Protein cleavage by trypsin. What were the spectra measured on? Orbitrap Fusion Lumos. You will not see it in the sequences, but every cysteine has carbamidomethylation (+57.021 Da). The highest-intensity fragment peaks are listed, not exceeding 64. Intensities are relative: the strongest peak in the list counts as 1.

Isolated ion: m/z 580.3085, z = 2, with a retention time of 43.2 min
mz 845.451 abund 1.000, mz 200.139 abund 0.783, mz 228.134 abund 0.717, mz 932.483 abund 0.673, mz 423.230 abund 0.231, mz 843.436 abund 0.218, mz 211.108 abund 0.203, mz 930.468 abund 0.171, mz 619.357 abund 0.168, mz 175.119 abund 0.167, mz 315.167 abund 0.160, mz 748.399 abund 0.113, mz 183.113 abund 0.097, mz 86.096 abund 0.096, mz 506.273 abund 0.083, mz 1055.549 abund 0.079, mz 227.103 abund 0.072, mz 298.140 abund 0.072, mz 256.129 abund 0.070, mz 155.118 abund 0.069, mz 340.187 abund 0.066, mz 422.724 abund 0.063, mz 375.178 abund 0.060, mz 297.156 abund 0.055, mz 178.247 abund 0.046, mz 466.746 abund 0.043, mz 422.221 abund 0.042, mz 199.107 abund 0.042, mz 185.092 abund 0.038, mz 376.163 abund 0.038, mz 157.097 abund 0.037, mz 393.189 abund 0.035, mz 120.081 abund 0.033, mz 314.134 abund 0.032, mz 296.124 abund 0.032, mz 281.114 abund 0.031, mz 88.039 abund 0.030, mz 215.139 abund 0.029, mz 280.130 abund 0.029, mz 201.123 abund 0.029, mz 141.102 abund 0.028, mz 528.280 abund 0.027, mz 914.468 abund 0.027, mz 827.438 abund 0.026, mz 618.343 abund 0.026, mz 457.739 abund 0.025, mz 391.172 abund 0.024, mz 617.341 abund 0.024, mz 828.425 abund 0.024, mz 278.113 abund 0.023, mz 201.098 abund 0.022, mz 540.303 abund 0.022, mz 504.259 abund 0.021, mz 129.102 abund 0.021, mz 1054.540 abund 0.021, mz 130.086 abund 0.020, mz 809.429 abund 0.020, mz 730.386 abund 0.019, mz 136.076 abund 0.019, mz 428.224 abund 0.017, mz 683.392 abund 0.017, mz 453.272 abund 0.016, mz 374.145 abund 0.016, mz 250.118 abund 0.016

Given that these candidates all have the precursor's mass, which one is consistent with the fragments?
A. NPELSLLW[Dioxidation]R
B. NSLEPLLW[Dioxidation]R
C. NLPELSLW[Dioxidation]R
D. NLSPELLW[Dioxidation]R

Option D. b and y ions matched to peaks: 4 for A, 7 for B, 7 for C and 11 for D.

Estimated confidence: good
Annotation: 845.45 [y6], 200.14 [a2], 228.13 [b2], 932.48 [y7], 423.23 [y6++], 211.11 [b2-NH3], 619.36 [y4], 175.12 [y1], 315.17 [b3], 748.40 [y5], 183.11 [internal-LS-H2O], 86.10 [L/I immonium], 506.27 [y3], 227.10 [internal-PE], 298.14 [b3-NH3], 340.19 [internal-PEL], 375.18 [y2-H2O], 297.16 [b3-H2O], 466.75 [y7++], 199.11 [internal-PE-CO], 185.09 [internal-SP], 376.16 [y2-NH3], 157.10 [internal-SP-CO], 393.19 [y2], 314.13 [internal-SPE], 296.12 [internal-SPE-H2O], 201.12 [internal-LS], 914.47 [y7-H2O], 827.44 [y6-H2O], 457.74 [y7-H2O++], 828.43 [y6-NH3], 730.39 [y5-H2O], 453.27 [internal-PELL]